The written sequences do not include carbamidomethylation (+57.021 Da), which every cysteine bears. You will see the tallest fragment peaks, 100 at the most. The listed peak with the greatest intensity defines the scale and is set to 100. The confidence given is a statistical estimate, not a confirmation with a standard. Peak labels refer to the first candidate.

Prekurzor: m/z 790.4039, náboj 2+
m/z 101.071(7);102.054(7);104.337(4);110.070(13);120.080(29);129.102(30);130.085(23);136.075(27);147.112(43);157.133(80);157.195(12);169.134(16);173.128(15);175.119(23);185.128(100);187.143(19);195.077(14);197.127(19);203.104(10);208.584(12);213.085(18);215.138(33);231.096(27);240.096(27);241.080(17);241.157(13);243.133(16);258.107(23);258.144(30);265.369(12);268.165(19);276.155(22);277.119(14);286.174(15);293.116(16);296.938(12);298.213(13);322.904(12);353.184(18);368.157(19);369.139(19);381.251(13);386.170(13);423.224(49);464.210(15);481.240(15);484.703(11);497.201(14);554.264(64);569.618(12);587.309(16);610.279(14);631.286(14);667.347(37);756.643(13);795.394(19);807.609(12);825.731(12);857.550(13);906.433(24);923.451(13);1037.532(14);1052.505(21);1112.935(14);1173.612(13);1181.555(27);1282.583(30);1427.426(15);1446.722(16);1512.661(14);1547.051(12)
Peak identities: 147.112 y1 +K, 276.155 y2 +E, 423.224 y3 +F, 554.264 y4 +M, 667.347 y5 +L, 795.394 y6 +Q, 923.451 y7 +Q, 1052.505 y8 +E, 1181.555 y9 +E, 1282.583 y10 +T, 185.128 b2 +LA, 298.213 b3 +L, 129.102 y1-18, 130.085 y1-17, 258.144 y2-18, 906.433 y7-17, 381.251 b4-18, 157.133 a2, 187.143 int. LT-28, 197.127 int. LT-18, 203.104 int. TE-28, 213.085 int. TE-18, 215.138 int. LT, 231.096 int. TE, 240.096 int. EQ-18, 258.107 int. EQ, 268.165 int. ALT-18, 277.119 int. FE, 286.174 int. ALT, 101.071 immonium Q, 102.054 immonium E, 120.080 immonium F
Sequence: LALTEEQQLMFEK (99%)
Formula: C70H114N16O23S
Monoisotopic mass: 1578.7963 Da
Mass error: -2.0 ppm
Order not fixed by the main ion series: L1-A2

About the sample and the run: Sample details: run type: standard. Precursor fragmentation: HCD. These are synthetic peptides, not a digest.